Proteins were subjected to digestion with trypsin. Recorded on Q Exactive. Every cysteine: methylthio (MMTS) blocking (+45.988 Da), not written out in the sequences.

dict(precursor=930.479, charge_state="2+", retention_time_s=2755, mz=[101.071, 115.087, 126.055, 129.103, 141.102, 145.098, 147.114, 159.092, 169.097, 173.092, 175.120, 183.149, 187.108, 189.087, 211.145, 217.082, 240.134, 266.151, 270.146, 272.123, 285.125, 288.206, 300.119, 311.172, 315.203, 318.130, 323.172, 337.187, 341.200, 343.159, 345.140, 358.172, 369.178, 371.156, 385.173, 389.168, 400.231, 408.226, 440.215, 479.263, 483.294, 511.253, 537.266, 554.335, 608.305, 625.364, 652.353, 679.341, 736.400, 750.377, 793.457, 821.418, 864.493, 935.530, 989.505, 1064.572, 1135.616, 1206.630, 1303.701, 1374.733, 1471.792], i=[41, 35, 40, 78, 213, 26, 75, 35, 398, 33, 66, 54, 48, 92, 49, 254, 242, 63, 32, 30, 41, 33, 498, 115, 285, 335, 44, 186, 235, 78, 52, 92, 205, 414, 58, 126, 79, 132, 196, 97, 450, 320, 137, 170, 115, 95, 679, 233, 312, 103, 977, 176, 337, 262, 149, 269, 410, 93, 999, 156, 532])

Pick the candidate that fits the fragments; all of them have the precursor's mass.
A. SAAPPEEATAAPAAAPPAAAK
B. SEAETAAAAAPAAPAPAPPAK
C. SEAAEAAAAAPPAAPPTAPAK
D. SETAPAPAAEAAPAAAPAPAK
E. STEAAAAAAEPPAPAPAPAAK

Result: D, SETAPAPAAEAAPAAAPAPAK. The b and y ions that match come to 5 for A, 4 for B, 3 for C, 18 for D and 9 for E.

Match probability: 99%
Assigned peaks:
147.114  y(1)
315.203  y(3)
483.294  y(5)
554.335  y(6)
625.364  y(7)
793.457  y(9)
864.493  y(10)
935.530  y(11)
1064.572  y(12)
1135.616  y(13)
1303.701  y(15)
652.353  y(15)++
1374.733  y(16)
1471.792  y(17)
736.400  y(17)++
217.082  b(2)
318.130  b(3)
389.168  b(4)
129.103  y(1)-H2O
300.119  b(3)-H2O
371.156  b(4)-H2O
189.087  a(2)
141.102  AP-CO internal
145.098  TA-CO internal
169.097  AP internal
173.092  TA internal
240.134  APA internal
266.151  PAP internal
270.146  TAP internal
272.123  AAE internal
311.172  APAA internal
337.187  APAP internal
343.159  AAEA internal
369.178  PAAE internal
408.226  PAPAA internal
440.215  PAAEA internal
479.263  PAAAPA internal
511.253  PAAEAA internal
537.266  PAPAAE internal